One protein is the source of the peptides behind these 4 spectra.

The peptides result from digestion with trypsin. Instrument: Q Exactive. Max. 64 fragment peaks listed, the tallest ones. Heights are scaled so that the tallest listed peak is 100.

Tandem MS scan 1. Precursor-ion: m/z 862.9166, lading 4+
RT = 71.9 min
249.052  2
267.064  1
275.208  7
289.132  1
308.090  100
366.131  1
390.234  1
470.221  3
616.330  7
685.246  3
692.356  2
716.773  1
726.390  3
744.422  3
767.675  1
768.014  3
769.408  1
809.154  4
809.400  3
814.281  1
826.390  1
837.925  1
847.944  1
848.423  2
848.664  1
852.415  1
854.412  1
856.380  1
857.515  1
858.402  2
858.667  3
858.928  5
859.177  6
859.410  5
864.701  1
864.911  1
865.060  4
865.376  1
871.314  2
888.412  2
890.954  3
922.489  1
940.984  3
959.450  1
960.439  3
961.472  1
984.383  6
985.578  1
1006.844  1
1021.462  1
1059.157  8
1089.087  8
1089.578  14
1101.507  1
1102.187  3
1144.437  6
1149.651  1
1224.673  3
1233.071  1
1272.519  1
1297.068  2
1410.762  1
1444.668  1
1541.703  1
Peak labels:
275.21: y2
390.23: y3
616.33: y5
744.42: y6
857.52: y7
985.58: y8
890.95: y14²⁺
1089.09: y18²⁺
726.39: y18³⁺
685.25: b6
814.28: b7
871.31: b8
984.38: b9
1144.44: b10
1272.52: b11
767.68: b20³⁺
1101.51: b28³⁺
858.40: parent-H2O⁴⁺
858.67: parent-NH3⁴⁺
470.22: int. KPED
768.01: b20³⁺ isotope
Top candidate: TDSEHDEGLC(cam)KPSLVSHFFNYQIKPEDKK [very strong, 99%]

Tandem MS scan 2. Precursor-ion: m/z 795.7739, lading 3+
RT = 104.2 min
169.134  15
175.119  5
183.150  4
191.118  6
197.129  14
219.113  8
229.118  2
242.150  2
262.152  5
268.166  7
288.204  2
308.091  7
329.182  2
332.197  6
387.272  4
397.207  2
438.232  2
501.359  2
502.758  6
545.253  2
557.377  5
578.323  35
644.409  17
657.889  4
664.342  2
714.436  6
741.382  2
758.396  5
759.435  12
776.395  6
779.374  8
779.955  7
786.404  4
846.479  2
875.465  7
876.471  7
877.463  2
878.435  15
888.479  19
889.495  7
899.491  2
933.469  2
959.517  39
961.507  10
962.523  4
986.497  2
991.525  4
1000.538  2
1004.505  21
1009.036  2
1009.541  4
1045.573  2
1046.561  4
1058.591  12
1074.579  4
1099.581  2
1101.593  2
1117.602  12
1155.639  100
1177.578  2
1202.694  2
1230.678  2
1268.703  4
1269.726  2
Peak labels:
175.12: y1
288.20: y2
387.27: y3
557.38: y5
644.41: y6
759.44: y7
888.48: y8
959.52: y9
1058.59: y10
1155.64: y11
578.32: y11²⁺
219.11: b2
332.20: b3
776.40: b7
875.47: b8
1004.51: b9
1230.68: b11
986.50: b9-H2O
1099.58: b10-H2O
191.12: a2
169.13: int. PV-CO
197.13: int. PV
229.12: int. VE
242.15: int. IQ
268.17: int. PVA
329.18: int. IQS
397.21: int. PVAE
876.47: b8 isotope
Top candidate: AFIQSTQVELLPVAEDSGLVLR [very strong, 99%]

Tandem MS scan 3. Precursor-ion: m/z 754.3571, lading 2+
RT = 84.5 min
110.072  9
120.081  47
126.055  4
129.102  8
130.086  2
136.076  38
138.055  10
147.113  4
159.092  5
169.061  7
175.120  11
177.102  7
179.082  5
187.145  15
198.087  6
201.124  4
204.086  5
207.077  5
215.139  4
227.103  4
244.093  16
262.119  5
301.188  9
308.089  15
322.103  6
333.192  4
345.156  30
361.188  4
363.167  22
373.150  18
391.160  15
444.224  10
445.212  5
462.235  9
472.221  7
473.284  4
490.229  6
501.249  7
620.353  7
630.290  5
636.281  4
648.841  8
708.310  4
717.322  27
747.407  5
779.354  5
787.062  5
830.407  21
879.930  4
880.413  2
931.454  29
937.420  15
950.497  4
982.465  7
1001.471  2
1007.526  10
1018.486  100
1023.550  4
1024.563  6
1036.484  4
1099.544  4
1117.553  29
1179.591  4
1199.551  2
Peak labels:
175.12: y1
501.25: y3
630.29: y4
717.32: y5
830.41: y6
931.45: y7
1018.49: y8
1117.55: y9
244.09: b3
391.16: b4
490.23: b5
1099.54: y9-H2O
169.06: b2-H2O
373.15: b4-H2O
472.22: b5-H2O
363.17: a4
462.24: a5
187.15: int. TL-CO
201.12: int. LS
215.14: int. TL
262.12: int. GGF
361.19: int. GGFV
120.08: Imm-F
136.08: Imm-Y
Top candidate: EGGFVSTLSEYYR [very strong, 99%]

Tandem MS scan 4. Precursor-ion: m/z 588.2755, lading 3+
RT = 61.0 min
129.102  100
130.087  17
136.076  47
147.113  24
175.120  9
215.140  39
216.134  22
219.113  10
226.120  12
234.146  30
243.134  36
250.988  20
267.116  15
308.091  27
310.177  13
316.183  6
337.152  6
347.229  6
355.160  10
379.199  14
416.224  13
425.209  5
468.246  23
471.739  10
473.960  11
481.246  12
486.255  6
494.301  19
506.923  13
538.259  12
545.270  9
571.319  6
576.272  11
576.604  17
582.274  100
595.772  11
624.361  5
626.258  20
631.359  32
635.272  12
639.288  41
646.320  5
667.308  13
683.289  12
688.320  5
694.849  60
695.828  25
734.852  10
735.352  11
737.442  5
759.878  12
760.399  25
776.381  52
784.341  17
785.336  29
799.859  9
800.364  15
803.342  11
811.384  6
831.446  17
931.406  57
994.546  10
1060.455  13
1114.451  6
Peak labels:
147.11: y1
234.15: y2
347.23: y3
494.30: y4
631.36: y5
316.18: y5²⁺
760.40: y6
831.45: y7
416.22: y7²⁺
538.26: y9²⁺
595.77: y10²⁺
639.29: y11²⁺
695.83: y12²⁺
759.88: y13²⁺
506.92: y13³⁺
486.26: b4
688.32: b6
803.34: b7
635.27: b11²⁺
129.10: y1-H2O
130.09: y1-NH3
216.13: y2-H2O
471.74: y8-H2O²⁺
355.16: b3-H2O
468.25: b4-H2O
785.34: b7-H2O
1114.45: b10-H2O
626.26: b11-H2O²⁺
799.86: b14-H2O²⁺
582.27: parent-H2O³⁺
800.36: b14-H2O²⁺ isotope
Top candidate: EDKLSDDEAEHFLSK [very strong, 99%]

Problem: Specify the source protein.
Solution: Hemelipoglycoprotein, putative (IscW_ISCW012424, B7QGE3, Ixodes scapularis).

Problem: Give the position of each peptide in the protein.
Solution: EDKLSDDEAEHFLSK (200-214), TDSEHDEGLCKPSLVSHFFNYQIKPEDKK (265-293), EGGFVSTLSEYYR (1064-1076), AFIQSTQVELLPVAEDSGLVLR (1198-1219).

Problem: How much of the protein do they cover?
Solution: Residues covered: 79; residues in the protein: 1325; coverage: 6%.